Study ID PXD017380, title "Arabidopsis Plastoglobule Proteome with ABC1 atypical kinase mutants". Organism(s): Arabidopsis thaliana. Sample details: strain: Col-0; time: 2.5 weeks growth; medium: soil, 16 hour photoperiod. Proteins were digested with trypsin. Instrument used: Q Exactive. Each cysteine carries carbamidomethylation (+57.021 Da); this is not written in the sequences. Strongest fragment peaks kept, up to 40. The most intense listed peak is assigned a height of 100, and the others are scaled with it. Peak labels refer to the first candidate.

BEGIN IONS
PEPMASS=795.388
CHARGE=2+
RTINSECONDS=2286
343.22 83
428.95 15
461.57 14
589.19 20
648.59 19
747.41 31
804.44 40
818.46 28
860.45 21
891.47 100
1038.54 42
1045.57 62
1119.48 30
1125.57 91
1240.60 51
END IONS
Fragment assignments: 747.41 y_7 | 804.44 y_8 | 891.47 y_9 | 1038.54 y_10 | 1125.57 y_11 | 1240.60 y_12
Rank 1: SVYDSFSGGFTVPAR
Chance of being right: 90%
Chemical formula: C72H104N18O23 | Theoretical neutral mass: 1588.7522 Da | Measured neutral mass: 1588.761 Da | Order not shown by the fragments: S1-Y3, G9-R15